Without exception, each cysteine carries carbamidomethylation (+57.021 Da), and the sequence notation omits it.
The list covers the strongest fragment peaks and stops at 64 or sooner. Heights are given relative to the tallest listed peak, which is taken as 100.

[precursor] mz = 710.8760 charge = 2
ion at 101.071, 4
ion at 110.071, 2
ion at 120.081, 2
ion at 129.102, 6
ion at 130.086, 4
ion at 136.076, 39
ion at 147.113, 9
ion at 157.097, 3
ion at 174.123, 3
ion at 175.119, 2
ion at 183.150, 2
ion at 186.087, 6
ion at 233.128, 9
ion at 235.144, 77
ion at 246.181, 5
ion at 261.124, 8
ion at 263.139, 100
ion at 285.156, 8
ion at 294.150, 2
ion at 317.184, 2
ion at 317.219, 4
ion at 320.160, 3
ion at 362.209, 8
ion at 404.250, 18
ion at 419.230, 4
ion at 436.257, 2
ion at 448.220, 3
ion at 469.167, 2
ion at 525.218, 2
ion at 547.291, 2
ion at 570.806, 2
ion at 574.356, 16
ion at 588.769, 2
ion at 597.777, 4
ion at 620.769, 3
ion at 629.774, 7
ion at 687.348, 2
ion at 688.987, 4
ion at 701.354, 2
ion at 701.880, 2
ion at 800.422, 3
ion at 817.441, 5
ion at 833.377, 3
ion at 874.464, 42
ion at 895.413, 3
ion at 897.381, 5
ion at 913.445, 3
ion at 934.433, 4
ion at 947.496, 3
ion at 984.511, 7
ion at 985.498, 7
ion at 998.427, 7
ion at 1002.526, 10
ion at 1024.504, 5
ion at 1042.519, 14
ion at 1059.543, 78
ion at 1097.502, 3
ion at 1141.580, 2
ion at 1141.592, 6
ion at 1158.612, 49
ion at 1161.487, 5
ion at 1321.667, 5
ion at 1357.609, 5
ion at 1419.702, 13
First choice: VYVGQGQDGISAVK
Probability correct: 0.99
Mods: none; Calculated monoisotopic mass: 1419.7358 Da; Mass error: +1.2 ppm; Matched intensity: 81%; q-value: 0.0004; Neutral mass: 1419.737 Da; Residues whose order the peaks leave open: Q7-D8, G9-I10
Labelled peaks:
- 101.071: Imm-Q
- 129.102: y1-H2O
- 130.086: y1-NH3
- 136.076: Imm-Y
- 147.113: y1
- 157.097: internal VG
- 186.087: internal GQ
- 235.144: a2
- 246.181: y2
- 263.139: b2
- 285.156: internal VGQ
- 317.219: y3
- 320.160: internal YVG
- 362.209: b3
- 404.250: y4
- 419.230: b4
- 448.220: internal YVGQ
- 547.291: b5
- 570.806: y12-H2O++
- 574.356: y6
- 800.422: y8-NH3
- 817.441: y8
- 874.464: y9
- 984.511: y10-H2O
- 985.498: y10-NH3
- 1002.526: y10
- 1042.519: y11-NH3
- 1059.543: y11
- 1141.580: y12-NH3
- 1158.612: y12
- 1321.667: y13

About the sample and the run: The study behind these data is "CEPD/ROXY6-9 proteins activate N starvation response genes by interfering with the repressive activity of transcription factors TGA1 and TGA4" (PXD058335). In terms of species, the sample is from Arabidopsis thaliana. Sample conditions: strain: Col-0; material: root; treatment: biotin 150 µM, 1 h; extract: streptavidin pull-down of biotinylated proteins. The protease here was trypsin. Spectra from Q Exactive HF. Fragment peaks have been charge-reduced to 1+ wherever their charge could be determined.